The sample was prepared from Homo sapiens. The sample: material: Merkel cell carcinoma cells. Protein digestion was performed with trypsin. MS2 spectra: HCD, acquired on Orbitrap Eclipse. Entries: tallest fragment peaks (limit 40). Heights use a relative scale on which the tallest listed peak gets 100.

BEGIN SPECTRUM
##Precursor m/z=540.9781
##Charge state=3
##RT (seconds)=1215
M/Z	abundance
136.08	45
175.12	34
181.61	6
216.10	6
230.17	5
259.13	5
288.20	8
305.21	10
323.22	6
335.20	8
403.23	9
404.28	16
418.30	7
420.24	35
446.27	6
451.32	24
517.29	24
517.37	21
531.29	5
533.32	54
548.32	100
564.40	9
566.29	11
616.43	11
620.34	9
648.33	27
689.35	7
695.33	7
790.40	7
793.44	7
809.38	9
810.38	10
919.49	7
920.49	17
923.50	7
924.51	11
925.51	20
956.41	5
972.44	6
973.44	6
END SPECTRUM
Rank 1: [TMTpro]-VLVSQTNELASR
Confidence: very high, 99%
Backbone bonds with an ion: 7 of 11; Protein: Transcription factor 20 (TCF20, Q9UGU0); Organism: Homo sapiens; Neutral mass: 1619.912 Da; Termini: one end was not made by the enzyme
Peaks accounted for:
175.12	y1
446.27	y4
689.35	y6
790.40	y7
404.28	b1
517.37	b2
616.43	b3
305.21	intact tag